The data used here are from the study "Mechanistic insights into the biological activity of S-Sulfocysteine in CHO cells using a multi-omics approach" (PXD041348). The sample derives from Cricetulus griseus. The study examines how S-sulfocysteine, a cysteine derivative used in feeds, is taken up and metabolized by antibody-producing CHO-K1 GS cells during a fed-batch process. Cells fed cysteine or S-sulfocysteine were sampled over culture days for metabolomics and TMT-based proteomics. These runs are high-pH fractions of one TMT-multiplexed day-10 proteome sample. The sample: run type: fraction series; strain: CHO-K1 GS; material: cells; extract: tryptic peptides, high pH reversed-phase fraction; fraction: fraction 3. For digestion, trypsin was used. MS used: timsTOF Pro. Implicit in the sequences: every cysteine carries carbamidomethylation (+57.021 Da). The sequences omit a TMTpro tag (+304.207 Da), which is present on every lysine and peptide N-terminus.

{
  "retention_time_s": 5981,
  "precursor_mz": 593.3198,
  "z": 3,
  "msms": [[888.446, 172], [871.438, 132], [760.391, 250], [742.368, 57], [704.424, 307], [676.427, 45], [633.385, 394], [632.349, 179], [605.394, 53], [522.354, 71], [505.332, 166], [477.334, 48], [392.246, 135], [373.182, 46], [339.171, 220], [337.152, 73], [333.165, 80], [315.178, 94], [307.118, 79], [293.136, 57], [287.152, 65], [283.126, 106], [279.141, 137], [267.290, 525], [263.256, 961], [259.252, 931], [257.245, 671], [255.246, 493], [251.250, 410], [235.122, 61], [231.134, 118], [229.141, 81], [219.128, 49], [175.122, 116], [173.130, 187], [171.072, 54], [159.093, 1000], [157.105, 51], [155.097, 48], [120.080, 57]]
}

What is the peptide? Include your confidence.
  SLQAWQQTVEQR: 0.99

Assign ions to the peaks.
175.122 y(1) +R | 760.391 y(6) | 888.446 y(7) +Q | 392.246 b(1) +S | 505.332 b(2) +L | 633.385 b(3) +Q | 704.424 b(4) +A | 871.438 y(7)-NH3 | 477.334 a(2) | 605.394 a(3) | 676.427 a(4) | 159.093 imm W

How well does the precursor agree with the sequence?
-3.8 ppm, based on a calculated m/z of 593.3221.

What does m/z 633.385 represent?
m/z 633.385 is due to b(3), that is, the first 3 residues (SLQ), charge 1+.

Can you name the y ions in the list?
y1, y6 and y7.

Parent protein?
Centrosomal protein of 97 kDa (Cep97, G3HSH5), residues 627 to 638.